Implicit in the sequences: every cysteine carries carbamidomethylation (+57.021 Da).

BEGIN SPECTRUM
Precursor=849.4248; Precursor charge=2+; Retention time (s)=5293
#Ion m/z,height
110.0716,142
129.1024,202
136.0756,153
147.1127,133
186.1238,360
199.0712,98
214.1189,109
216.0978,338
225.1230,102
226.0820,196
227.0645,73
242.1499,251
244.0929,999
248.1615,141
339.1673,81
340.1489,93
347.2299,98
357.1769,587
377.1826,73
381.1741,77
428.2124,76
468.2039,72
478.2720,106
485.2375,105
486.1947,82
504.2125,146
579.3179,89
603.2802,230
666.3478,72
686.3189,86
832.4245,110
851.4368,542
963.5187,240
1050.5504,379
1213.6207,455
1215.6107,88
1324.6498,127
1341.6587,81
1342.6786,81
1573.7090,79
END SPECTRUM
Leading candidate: NELQYSLPSSTMVTK
Match probability: 99%
Formula: C73H120N18O26S
Error: +0.5 ppm
Bond coverage: 11 of 14
Source protein: 4-hydroxy-tetrahydrodipicolinate reductase (dapB, A0AAI8MNQ4)
Protein's organism: Helicobacter cinaedi
Assignments:
| m/z | ion |
|---|---|
| 244.0929 | b2 |
| 357.1769 | b3 |
| 1213.6207 | y11 |
| 1050.5504 | y10 |
| 216.0978 | a2 |
| 242.1499 | int(LQ) |
| 963.5187 | y9 |
| 603.2802 | int(PSSTMV) |
| 129.1024 | y1-H2O |
| 226.0820 | b2-H2O |
| 136.0756 | Y immonium |
| 504.2125 | int(PSSTM) |
| 248.1615 | y2 |
| 147.1127 | y1 |
| 1324.6498 | y12-NH3 |
| 832.4245 | y8-H2O |
| 478.2720 | y4 |
| 485.2375 | b4 |
| 347.2299 | y3 |
| 340.1489 | b3-NH3 |
| 579.3179 | y5 |
| 339.1673 | b3-H2O |
| 1341.6587 | y12 |
| 227.0645 | b2-NH3 |
| 468.2039 | b4-NH3 |
| 666.3478 | y6 |

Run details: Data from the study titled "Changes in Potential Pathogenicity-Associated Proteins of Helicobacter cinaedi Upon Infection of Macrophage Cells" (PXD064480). The sample was prepared from Helicobacter cinaedi CCUG 18818 = ATCC BAA-847. Conditions of this sample: strain: ATCC BAA-847. The protease here was trypsin. Source instrument: Q Exactive HF.